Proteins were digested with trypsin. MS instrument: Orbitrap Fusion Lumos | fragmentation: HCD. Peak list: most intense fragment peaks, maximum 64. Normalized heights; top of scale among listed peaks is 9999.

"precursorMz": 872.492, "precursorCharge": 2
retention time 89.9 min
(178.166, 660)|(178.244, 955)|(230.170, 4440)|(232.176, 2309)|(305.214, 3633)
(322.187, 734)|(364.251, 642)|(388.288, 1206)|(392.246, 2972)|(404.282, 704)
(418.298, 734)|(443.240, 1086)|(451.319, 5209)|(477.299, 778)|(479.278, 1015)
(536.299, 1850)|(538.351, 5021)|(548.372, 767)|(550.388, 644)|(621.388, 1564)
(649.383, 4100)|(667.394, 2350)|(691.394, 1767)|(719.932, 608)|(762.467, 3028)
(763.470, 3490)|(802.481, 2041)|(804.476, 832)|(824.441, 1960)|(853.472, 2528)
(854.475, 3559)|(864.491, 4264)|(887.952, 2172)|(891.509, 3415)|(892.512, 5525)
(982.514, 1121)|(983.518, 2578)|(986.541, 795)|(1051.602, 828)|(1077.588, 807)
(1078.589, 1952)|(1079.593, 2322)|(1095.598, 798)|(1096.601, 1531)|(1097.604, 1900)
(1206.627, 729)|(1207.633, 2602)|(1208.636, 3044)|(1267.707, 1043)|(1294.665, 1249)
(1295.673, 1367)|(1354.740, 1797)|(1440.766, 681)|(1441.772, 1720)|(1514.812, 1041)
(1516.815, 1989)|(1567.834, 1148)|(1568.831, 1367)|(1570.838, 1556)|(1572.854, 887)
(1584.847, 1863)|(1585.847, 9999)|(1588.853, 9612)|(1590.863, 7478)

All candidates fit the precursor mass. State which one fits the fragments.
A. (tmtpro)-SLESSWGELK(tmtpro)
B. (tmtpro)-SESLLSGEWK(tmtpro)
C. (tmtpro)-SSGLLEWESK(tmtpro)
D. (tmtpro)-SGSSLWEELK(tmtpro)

Answer: C ((tmtpro)-SSGLLEWESK(tmtpro)).

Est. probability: 99%
Peak identities: 305.214 is whole tag, 364.251 is a1+, 392.246 is b1+, 451.319 is y1+, 479.278 is b2+, 536.299 is b3+, 538.351 is y2+, 621.388 is a4+, 649.383 is b4+, 667.394 is y3+, 762.467 is b5+, 853.472 is y4+, 891.509 is b6+, 982.514 is y5+, 1077.588 is b7+, 1095.598 is y6+, 1206.627 is b8+